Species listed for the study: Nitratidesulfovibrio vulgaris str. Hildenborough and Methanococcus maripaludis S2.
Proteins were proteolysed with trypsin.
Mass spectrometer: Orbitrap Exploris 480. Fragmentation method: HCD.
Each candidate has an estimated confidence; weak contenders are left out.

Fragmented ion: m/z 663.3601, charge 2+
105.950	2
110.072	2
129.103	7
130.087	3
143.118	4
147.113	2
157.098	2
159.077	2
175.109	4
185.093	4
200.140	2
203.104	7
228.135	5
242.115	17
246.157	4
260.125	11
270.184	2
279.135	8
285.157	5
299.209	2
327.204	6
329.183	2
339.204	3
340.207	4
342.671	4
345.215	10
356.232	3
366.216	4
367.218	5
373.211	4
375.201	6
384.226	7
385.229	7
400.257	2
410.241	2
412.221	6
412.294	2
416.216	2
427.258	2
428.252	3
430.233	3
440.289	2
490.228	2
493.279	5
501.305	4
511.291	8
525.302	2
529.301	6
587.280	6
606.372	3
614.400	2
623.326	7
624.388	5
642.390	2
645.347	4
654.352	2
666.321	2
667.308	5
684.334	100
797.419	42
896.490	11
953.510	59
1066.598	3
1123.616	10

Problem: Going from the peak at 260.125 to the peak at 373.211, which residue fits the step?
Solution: The gap equals 113.086 and corresponds to leucine or isoleucine (L/I), which has a residue mass of 113.084.

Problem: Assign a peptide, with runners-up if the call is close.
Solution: TTGIGVLPPDEAR
Conf.: near certain

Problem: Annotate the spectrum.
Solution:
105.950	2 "unknown"
110.072	2 "unknown"
129.103	7 "internal GV-CO"
130.087	3 "unknown"
143.118	4 "unknown"
147.113	2 "unknown"
157.098	2 "internal GV"
159.077	2 "internal TG"
175.109	4 "a2"
185.093	4 "b2-H2O"
200.140	2 "unknown"
203.104	7 "b2"
228.135	5 "internal GIG"
242.115	17 "b3-H2O"
246.157	4 "y2"
260.125	11 "b3"
270.184	2 "internal IGV"
279.135	8 "unknown"
285.157	5 "unknown"
299.209	2 "unknown"
327.204	6 "internal GIGV"
329.183	2 "internal TGIG"
339.204	3 "unknown"
340.207	4 "unknown"
342.671	4 "y6^2"
345.215	10 "a4"
356.232	3 "unknown"
366.216	4 "unknown"
367.218	5 "unknown"
373.211	4 "b4"
375.201	6 "y3"
384.226	7 "unknown"
385.229	7 "unknown"
400.257	2 "unknown"
410.241	2 "unknown"
412.221	6 "b5-H2O"
412.294	2 "unknown"
416.216	2 "unknown"
427.258	2 "unknown"
428.252	3 "unknown"
430.233	3 "b5"
440.289	2 "unknown"
490.228	2 "y4"
493.279	5 "unknown"
501.305	4 "a6"
511.291	8 "b6-H2O"
525.302	2 "unknown"
529.301	6 "b6"
587.280	6 "y5"
606.372	3 "unknown"
614.400	2 "unknown"
623.326	7 "unknown"
624.388	5 "unknown"
642.390	2 "b7"
645.347	4 "unknown"
654.352	2 "p-H2O^2"
666.321	2 "y6-H2O"
667.308	5 "y6-NH3"
684.334	100 "y6"
797.419	42 "y7"
896.490	11 "y8"
953.510	59 "y9"
1066.598	3 "y10"
1123.616	10 "y11"

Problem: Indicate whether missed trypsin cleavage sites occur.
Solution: No site was missed.

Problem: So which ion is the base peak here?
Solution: The peak at m/z 684.334 is the ion y6, which here means the last 6 residues (PPDEAR), charge 1+.

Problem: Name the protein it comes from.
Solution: Carbon monoxide-induced hydrogenase CooH, putative (DVU_2291, Q729Q8, Nitratidesulfovibrio vulgaris), residues 203 to 215.